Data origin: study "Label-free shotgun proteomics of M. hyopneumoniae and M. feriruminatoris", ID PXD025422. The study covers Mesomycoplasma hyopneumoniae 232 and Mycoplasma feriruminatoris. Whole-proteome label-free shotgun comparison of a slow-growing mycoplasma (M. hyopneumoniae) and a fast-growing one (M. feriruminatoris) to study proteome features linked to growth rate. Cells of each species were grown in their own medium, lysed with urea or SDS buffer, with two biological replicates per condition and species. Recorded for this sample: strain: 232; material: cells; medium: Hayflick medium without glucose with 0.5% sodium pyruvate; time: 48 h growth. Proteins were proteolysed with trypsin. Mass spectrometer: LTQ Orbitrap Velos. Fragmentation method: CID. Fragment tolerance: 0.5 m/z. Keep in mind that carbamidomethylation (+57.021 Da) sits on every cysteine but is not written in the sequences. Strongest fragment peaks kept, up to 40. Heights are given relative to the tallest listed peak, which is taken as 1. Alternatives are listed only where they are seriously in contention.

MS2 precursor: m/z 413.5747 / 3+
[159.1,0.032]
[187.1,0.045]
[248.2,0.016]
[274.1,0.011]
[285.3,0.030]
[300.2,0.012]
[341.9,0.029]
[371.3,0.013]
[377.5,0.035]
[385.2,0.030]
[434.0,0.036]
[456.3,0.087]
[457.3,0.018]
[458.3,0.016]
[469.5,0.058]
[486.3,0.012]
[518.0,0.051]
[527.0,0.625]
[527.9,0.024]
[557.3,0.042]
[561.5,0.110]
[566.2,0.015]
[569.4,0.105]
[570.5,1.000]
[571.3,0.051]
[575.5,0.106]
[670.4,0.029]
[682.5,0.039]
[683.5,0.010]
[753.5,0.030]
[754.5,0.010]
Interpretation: VSDALAILAHTK (prob. 0.99)
Theoretical neutral mass: 1237.7030 Da
Precursor mass error: -0.6 ppm
Matched intensity: 91%
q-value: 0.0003
Annotation: 248.2 (y2), 385.2 (y3), 456.3 (y4), 569.4 (y5), 285.3 (y5²⁺), 682.5 (y6), 341.9 (y6²⁺), 753.5 (y7), 377.5 (y7²⁺), 434.0 (y8²⁺), 469.5 (y9²⁺), 527.0 (y10²⁺), 570.5 (y11²⁺), 187.1 (b2), 486.3 (b5), 557.3 (b6), 670.4 (b7), 518.0 (y10-H2O²⁺), 561.5 (y11-H2O²⁺), 159.1 (a2), 457.3 (y4 M+1), 683.5 (y6 M+1), 754.5 (y7 M+1)